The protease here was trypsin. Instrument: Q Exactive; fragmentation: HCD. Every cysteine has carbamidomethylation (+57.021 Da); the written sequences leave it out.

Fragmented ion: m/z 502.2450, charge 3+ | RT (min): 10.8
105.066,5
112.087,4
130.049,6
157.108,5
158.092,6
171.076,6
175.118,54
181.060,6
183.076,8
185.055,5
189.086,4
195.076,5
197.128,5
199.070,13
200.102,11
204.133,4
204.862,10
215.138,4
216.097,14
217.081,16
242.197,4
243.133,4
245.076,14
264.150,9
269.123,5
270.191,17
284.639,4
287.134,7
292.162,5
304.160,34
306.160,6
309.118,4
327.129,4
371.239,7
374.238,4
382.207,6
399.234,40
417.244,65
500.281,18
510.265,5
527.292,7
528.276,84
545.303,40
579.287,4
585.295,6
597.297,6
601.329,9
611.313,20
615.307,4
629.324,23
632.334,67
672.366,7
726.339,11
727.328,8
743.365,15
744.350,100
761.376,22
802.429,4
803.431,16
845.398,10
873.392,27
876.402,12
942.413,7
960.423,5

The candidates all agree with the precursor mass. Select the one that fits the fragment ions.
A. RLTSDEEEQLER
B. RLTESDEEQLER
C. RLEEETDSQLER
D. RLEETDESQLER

The answer is D.

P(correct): 99%
Fragment ions:
ion	m/z
immonium R-NH3	112.087
y1-H2O	157.108
y1-NH3	158.092
y1	175.118
int. TD-CO	189.086
int. TD-H2O	199.070
int. LE-CO	215.138
int. SQ	216.097
int. TD	217.081
a2	242.197
int. LE	243.133
int. DE	245.076
y4-H2O 2+	264.150
b2	270.191
y2-NH3	287.134
y2	304.160
b5-H2O 2+	306.160
a3	371.239
b3-NH3	382.207
b3	399.234
y3	417.244
a4	500.281
b4-H2O	510.265
y4-H2O	527.292
b4	528.276
y4	545.303
a5	601.329
b5-H2O	611.313
y5-NH3	615.307
b5	629.324
y5	632.334
b6-H2O	726.339
b6-NH3	727.328
y6-H2O	743.365
b6	744.350
y6	761.376
a7	845.398
b7	873.392
y7	876.402
b8-H2O	942.413
b8	960.423